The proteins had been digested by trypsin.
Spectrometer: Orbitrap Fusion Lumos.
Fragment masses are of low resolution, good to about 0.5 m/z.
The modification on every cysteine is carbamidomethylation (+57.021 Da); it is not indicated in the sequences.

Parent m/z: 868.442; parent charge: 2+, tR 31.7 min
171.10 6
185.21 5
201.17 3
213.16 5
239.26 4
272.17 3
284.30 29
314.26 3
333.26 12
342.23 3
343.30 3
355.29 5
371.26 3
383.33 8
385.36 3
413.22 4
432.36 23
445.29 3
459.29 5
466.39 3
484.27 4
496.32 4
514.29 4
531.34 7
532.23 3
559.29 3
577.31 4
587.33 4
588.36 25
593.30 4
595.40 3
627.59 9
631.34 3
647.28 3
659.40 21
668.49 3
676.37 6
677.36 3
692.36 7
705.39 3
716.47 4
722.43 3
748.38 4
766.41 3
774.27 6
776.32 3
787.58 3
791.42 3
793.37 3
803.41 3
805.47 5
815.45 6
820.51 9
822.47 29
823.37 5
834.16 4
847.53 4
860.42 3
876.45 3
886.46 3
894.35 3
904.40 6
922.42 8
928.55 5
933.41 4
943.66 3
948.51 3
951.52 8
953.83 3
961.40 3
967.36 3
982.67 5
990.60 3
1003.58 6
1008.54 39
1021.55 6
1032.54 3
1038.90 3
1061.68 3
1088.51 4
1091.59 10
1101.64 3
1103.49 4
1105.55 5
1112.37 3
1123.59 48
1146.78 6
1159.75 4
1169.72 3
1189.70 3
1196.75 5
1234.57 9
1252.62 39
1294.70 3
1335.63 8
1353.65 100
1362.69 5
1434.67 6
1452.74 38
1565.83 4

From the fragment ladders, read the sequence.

The precursor sits at m/z 868.442 with charge 2+, so the neutral mass is 1734.869 Da.

y ions in order from the C-terminus, measured from water plus a proton (19.018):
y? 333.26: +314.24 = possibly K/Q + W
y? 432.36: +99.10 = V
y? 531.34: +98.98 = V
y? 588.36: +57.02 = G
y? 659.40: +71.04 = A
y? 822.47: +163.07 = Y
y? 951.52: +129.05 = E
y? 1008.54: +57.02 = G
y? 1123.59: +115.05 = D
y? 1252.62: +129.03 = E
y? 1353.65: +101.03 = T
y? 1452.74: +99.09 = V
y? 1565.83: +113.09 = L/I
MH+ minus the last y ion: 170.05 = possibly A + V, or G + L/I

Take a proton (1.007) as the start and read the b series from the N-terminus:
b2 171.10: +170.09 = possibly A + V, or G + L/I
b3 284.30: +113.20 = L/I
b4 383.33: +99.03 = V
b5 484.27: +100.94 = T

These singly charged ions give only part of the sequence: <170.09>LVTEDGEYAGVV<314.24>. I and L are not distinguished.

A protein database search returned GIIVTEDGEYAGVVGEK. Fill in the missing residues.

The gap of 170.09 is GI, calculated 170.106.
The gap of 314.24 is GEK, calculated 314.159.
Peptide mass: 1734.868 Da (calculated).

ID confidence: near certain
Marked peaks: y3 333.26; y4 432.36; y5 531.34; y6 588.36; y7 659.40; y8 822.47; y9 951.52; y10 1008.54; y11 1123.59; y12 1252.62; y13 1353.65; y14 1452.74; y15 1565.83; b2 171.10; b3 284.30; b4 383.33; b5 484.27; y5-NH3 514.29; y8-NH3 805.47; y9-H2O 933.41; y10-H2O 990.60; y11-H2O 1105.55; y12-H2O 1234.57; y13-H2O 1335.63; y14-H2O 1434.67; b5-H2O 466.39; b6-H2O 595.40; a4 355.29; a9 886.46; y5 M+1 532.23; y8 M+1 823.37